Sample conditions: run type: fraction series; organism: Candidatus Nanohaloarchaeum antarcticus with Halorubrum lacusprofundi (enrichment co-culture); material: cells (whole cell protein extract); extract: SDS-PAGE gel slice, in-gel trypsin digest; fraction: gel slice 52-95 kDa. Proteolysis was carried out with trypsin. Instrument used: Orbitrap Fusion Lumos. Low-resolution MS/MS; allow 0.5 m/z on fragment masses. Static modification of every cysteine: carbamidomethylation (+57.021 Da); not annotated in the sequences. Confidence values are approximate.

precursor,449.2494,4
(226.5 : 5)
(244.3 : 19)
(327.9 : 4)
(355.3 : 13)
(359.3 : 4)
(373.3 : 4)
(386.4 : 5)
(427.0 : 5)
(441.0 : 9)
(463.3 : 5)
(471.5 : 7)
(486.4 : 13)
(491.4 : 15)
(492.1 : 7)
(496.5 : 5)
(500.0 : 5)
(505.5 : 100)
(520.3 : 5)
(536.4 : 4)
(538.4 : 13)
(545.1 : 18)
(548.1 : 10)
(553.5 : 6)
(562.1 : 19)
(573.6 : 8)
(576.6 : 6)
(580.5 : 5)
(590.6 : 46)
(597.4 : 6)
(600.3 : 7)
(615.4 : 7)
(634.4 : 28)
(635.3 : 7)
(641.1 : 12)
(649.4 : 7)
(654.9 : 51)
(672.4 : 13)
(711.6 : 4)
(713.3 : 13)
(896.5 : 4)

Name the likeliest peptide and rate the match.
LRPIDREEIGEIEPK (99%)

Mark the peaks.
y2 = 244.3 | y3 = 373.3 | y4 = 486.4 | y5 = 615.4 | y6 = 672.4 | y10^2+ = 600.3 | b7^2+ = 441.0 | b8^2+ = 505.5 | b9^2+ = 562.1 | b10^2+ = 590.6 | b11^2+ = 654.9 | b12^2+ = 711.6 | y3-18 = 355.3 | y5-18 = 597.4

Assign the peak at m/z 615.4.
It is y5 at m/z 615.4: the last 5 residues (EIEPK), charge 1+.